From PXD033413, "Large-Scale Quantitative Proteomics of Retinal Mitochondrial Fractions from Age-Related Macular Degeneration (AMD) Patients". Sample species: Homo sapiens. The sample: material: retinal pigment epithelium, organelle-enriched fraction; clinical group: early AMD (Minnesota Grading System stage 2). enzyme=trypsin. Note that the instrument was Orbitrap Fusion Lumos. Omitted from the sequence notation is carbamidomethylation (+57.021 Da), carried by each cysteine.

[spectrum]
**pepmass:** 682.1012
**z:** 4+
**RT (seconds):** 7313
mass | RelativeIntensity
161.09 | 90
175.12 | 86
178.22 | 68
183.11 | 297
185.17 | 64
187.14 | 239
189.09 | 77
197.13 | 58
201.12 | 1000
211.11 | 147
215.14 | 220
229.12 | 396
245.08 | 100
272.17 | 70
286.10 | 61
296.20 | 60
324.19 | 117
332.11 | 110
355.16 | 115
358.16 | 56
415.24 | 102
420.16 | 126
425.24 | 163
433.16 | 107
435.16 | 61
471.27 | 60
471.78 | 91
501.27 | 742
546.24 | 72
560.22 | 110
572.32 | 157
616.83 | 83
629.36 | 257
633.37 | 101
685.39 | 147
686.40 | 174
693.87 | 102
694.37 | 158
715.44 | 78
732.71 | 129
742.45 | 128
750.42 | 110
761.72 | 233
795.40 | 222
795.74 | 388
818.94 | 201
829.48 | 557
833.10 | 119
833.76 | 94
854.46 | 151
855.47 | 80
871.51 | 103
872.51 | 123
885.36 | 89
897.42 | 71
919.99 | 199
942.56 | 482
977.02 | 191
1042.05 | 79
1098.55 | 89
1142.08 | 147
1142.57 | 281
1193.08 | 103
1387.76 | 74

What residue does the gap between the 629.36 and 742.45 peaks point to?
They sit 113.09 apart, and that matches leucine or isoleucine (L/I) (residue mass 113.08).

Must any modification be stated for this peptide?
No, none.

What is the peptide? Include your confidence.
EVITSDELMAHLGNCLLSIKPQEK
ID confidence: 99%
Other possibilities: -

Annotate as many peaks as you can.
501.27 is y4, 629.36 is y5, 742.45 is y6, 829.48 is y7, 415.24 is y7(2+), 942.56 is y8, 471.78 is y8(2+), 693.87 is y12(2+), 750.42 is y13(2+), 818.94 is y14(2+), 854.46 is y15(2+), 919.99 is y16(2+), 694.37 is y18(3+), 1098.55 is y19(2+), 732.71 is y19(3+), 1142.08 is y20(2+), 761.72 is y20(3+), 795.40 is y21(3+), 833.10 is y22(3+), 229.12 is b2, 211.11 is b2-H2O, 324.19 is b3-H2O, 425.24 is b4-H2O, 201.12 is a2, 161.09 is internal TS-CO, 187.14 is internal IT-CO, 189.09 is internal TS, 197.13 is internal IT-H2O, 215.14 is internal IT, 245.08 is internal DE, 332.11 is internal SDE, 355.16 is internal PQE, 358.16 is internal DEL, 433.16 is internal TSDE, 795.74 is y21(3+) isotope

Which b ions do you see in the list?
b2.